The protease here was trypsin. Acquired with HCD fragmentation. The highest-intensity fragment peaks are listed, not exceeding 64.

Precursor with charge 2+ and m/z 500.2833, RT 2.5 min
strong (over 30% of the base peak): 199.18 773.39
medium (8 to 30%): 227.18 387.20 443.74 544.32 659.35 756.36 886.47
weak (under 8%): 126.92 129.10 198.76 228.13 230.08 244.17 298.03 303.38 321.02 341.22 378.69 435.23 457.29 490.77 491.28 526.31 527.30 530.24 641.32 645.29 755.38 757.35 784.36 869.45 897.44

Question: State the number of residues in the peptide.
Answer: Length: 9 residues.

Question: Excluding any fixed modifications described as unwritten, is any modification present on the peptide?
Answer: None to report.

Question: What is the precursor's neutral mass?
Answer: With 1.00728 as the proton mass, (m/z − 1.00728) × 2 = 998.552 Da.

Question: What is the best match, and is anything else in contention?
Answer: IINDSGRPK, probability 99%

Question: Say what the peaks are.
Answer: y1-H2O+ 129.10 | a2+ 199.18 | b2+ 227.18 | int. IN 228.13 | int. ND 230.08 | y2+ 244.17 | b3+ 341.22 | y7-NH3++ 378.69 | y7++ 387.20 | y8-NH3++ 435.23 | y8++ 443.74 | y4+ 457.29 | p-H2O++ 491.28 | y5-H2O+ 526.31 | y5-NH3+ 527.30 | y5+ 544.32 | y6+ 659.35 | y7-H2O+ 755.38 | y7-NH3+ 756.36 | y7+ 773.39 | y8-NH3+ 869.45 | y8+ 886.47

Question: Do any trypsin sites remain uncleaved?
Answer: None were missed.

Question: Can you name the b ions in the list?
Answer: b2 and b3.